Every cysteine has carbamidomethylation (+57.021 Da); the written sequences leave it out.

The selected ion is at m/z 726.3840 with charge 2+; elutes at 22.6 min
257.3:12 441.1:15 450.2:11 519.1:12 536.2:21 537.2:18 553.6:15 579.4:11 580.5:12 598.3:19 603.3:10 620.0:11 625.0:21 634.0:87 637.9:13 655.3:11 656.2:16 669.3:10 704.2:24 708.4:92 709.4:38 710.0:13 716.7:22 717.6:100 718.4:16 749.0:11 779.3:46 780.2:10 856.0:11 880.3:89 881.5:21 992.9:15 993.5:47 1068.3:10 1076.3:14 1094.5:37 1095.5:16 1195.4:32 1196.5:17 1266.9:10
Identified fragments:
b5-H2O	441.1
y3	450.2
y4	579.4
y10++	598.3
y11-H2O++	625.0
y11++	634.0
b7-H2O	655.3
b7-NH3	656.2
y12++	669.3
y5	708.4
y5 iso1	709.4
precursor-H2O++	717.6
y6	779.3
y6 iso1	780.2
y7	880.3
y7 iso1	881.5
y8	993.5
y9	1094.5
y9 iso1	1095.5
y10	1195.4
y10 iso1	1196.5
Best match: NAATTLTAEEFRK, probability 99%
Modified residues: none
Error: +8.2 ppm
Backbone bonds with an ion: 10 of 12
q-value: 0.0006
Taxon: Trichococcus patagoniensis
Measured neutral mass: 1450.753 Da
Order not fixed by the main ion series: F11-K13

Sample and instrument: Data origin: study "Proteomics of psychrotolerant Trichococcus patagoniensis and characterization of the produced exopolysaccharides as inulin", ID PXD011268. Sample source (organism): Trichococcus patagoniensis. The protein sample was treated with trypsin for digestion. Spectra were acquired by CID fragmentation; the instrument was LTQ Orbitrap. Fragments were measured at unit resolution, so match them within 0.5 m/z.